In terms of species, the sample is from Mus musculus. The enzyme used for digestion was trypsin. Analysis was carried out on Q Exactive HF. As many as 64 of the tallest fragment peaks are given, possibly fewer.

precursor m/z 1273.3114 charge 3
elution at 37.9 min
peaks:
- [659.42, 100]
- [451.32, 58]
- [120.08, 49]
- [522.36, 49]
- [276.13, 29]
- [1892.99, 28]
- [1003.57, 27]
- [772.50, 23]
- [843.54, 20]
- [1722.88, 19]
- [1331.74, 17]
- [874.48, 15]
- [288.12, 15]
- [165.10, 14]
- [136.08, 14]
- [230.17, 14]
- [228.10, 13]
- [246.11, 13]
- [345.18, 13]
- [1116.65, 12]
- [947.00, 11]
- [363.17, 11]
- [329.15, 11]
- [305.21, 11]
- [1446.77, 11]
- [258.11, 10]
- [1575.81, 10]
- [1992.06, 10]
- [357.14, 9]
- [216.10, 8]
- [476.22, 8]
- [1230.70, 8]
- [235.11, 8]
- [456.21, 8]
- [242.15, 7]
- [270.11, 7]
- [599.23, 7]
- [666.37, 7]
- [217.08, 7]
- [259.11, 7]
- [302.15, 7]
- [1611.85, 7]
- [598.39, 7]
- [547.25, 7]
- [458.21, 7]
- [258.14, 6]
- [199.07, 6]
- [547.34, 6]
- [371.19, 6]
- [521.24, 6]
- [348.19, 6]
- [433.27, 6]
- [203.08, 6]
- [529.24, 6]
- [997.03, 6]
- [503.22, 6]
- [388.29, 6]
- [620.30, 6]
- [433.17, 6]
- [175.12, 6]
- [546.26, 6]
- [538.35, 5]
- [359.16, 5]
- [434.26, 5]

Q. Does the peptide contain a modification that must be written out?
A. Yes. The peptide carries the following: carbamidomethylation on C27 and a TMTpro tag on K32.

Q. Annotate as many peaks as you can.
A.
y1 451.32
y2 522.36
y3 659.42
y4 772.50
y5 843.54
y6 1003.57
y7 1116.65
y8 1230.70
y9 1331.74
y9^2 666.37
y10 1446.77
y11 1575.81
y12 1722.88
y14 1892.99
y14^2 947.00
y15 1992.06
b2 276.13
b3 363.17
b5 521.24
b6 620.30
b2-NH3 259.11
b4-NH3 433.17
b5-H2O 503.22
int. SE-H2O 199.07
int. MA 203.08
int. QS 216.10
int. SE 217.08
int. SSA-H2O 228.10
int. AY 235.11
int. LQ 242.15
int. SSA 246.11
int. QE 258.11
int. SAV 258.14
int. EAS-H2O 270.11
int. EAS 288.12
int. AVM 302.15
int. QEA 329.15
int. SSAV 345.18
int. AYL 348.19
int. ASEA 359.16
int. LQE 371.19
F immonium 120.08
Y immonium 136.08
whole tag 305.21

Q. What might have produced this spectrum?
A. FQSSAVMALQEASEAYLVGLFEDTNLC[Carbamidomethyl]AIHAK[TMTpro] (99%)